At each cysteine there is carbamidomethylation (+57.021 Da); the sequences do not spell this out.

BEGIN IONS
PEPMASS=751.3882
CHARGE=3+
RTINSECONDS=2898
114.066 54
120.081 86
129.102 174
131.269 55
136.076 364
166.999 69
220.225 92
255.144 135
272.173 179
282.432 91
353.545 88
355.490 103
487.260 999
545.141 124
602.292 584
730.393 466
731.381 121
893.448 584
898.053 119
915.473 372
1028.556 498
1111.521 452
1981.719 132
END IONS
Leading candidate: DNAPRTIFIISMYKDSQPR - good, 90%
PTMs: none | Calculated monoisotopic mass: 2251.1419 Da | Precursor error: +0.4 ppm | Backbone bonds with an ion: 8 of 18 | Protein match: Interleukin-18 (IL18, Q14116) | Species: Homo sapiens | Observed mass: 2251.143 Da
Assigned peaks: imm F at 120.081, imm Y at 136.076, y2-NH3 at 255.144, y2 at 272.173, y4 at 487.260, y5 at 602.292, y6 at 730.393, y7 at 893.448, b8 at 915.473, b9 at 1028.556, y9 at 1111.521

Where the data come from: The analysed material came from Homo sapiens. Digestion protease: trypsin. Frag. method: HCD.